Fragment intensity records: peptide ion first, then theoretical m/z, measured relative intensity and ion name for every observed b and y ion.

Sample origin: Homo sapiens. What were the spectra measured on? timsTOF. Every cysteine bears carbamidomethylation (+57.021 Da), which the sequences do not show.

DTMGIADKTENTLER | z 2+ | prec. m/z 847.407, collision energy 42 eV
405.144 100 <b4>
518.228 34 <b5>
632.336 26 <y5>
761.379 64 <y6>
990.521 23 <y8>
1176.520 6 <b11>
1176.585 46 <y10>
1346.691 17 <y12>

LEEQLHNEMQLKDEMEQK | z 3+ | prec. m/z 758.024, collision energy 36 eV
275.171 53 <y2>
497.235 61 <b8²⁺>
500.235 93 <b4>
535.254 61 <y4>
574.784 81 <y9²⁺>
613.319 27 <b5>
626.785 68 <b10²⁺>
640.305 77 <y10²⁺>
664.297 54 <y5>
750.378 100 <b6>
761.847 92 <y12²⁺>
779.324 28 <y6>
804.888 38 <b13²⁺>
830.377 45 <y13²⁺>
864.421 27 <b7>
886.919 33 <y14²⁺>
907.419 77 <y7>
993.464 77 <b8>
999.451 34 <b16²⁺>
1015.470 31 <y16²⁺>
1063.480 36 <b17²⁺>
1079.991 62 <y17²⁺>
1124.504 47 <b9>
1148.562 17 <y9>
1408.645 51 <y11>

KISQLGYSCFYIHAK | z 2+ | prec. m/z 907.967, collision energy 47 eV
355.209 49 <y3>
457.277 35 <b4>
468.293 20 <y4>
570.361 43 <b5>
627.382 19 <b6>
631.356 40 <y5>
778.425 50 <y6>
877.478 58 <b8>
938.455 83 <y7>
1025.487 46 <y8>
1188.551 12 <y9>
1245.572 100 <y10>

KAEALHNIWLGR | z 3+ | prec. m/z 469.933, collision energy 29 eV
232.140 91 <y2>
345.224 70 <y3>
400.219 47 <b4>
448.248 46 <y7²⁺>
513.303 18 <b5>
531.304 96 <y4>
532.288 57 <b9²⁺>
640.349 69 <y11²⁺>
644.388 100 <y5>
650.362 43 <b6>
758.431 51 <y6>
764.405 26 <b7>
895.490 33 <y7>

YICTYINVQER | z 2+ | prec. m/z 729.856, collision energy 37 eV
437.185 68 <b3>
645.331 47 <y5>
701.296 65 <b5>
758.416 81 <y6>
1022.527 12 <y8>
1182.557 100 <y9>
1295.641 67 <y10>

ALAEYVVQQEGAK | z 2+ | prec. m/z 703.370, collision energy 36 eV
256.166 33 <b3>
275.171 23 <y3>
385.208 54 <b4>
404.214 34 <y4>
532.273 29 <y5>
548.271 18 <b5>
647.340 21 <b6>
660.331 35 <y6>
746.408 21 <b7>
759.400 100 <y7>
858.468 46 <y8>
874.467 14 <b8>
1021.531 33 <y9>
1150.574 19 <y10>
1221.611 3 <y11>

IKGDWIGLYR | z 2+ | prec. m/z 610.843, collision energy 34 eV
508.288 80 <y4>
621.372 59 <y5>
807.451 81 <y6>
922.478 46 <y7>
979.500 100 <y8>